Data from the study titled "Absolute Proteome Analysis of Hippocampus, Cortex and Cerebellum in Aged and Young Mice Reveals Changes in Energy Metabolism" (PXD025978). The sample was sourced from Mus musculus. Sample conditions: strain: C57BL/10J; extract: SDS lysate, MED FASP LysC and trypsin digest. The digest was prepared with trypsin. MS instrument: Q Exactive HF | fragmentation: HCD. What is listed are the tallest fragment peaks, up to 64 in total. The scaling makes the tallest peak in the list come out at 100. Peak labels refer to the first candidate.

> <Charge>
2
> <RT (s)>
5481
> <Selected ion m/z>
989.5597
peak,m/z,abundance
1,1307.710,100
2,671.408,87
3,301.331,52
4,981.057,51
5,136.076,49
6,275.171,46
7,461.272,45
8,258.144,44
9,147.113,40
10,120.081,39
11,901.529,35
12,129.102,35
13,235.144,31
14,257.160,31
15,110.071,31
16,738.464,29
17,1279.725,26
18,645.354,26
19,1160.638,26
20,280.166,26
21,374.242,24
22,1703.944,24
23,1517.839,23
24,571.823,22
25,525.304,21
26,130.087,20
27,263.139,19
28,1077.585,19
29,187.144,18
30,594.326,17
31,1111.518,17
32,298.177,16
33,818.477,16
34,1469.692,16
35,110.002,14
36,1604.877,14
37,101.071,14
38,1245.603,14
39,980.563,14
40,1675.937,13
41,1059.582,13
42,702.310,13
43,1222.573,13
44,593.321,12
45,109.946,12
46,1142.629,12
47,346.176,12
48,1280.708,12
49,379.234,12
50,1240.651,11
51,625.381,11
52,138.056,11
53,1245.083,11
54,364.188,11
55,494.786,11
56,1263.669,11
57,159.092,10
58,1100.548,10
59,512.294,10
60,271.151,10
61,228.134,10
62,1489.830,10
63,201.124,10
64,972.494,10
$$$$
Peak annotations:
101.071 immonium Q
120.081 immonium F
129.102 y1-H2O
130.087 y1-NH3
136.076 immonium Y
147.113 y1
201.124 LS internal
228.134 VQ internal
257.160 y2-H2O
258.144 y2-NH3
271.151 b2
275.171 y2
280.166 PLS-H2O internal
298.177 PLS internal
346.176 TFP internal
364.188 LYS internal
374.242 y3
461.272 y4
494.786 b8^2
512.294 b4
525.304 PLSVQ internal
571.823 b10-H2O^2
625.381 b5
645.354 b11-H2O^2
671.408 y6
738.464 b6
818.477 y7
901.529 b7
980.563 parent-H2O^2
981.057 parent-NH3^2
1059.582 b9
1077.585 y10
1142.629 b10-H2O
1160.638 b10
1240.651 y11
1307.710 b11
1517.839 b13
1604.877 b14
1703.944 b15
Putative peptide: NRQILLYSATFPLSVQK, probability 0.99
Modified residues: none; Monoisotopic mass: 1977.1047 Da; Error: +0.1 ppm; Intensity explained: 72%; Bonds covered: 13 of 16; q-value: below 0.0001; Source protein: Probable ATP-dependent RNA helicase DDX6 (Ddx6, P54823); Location: 270-286; Taxon: Mus musculus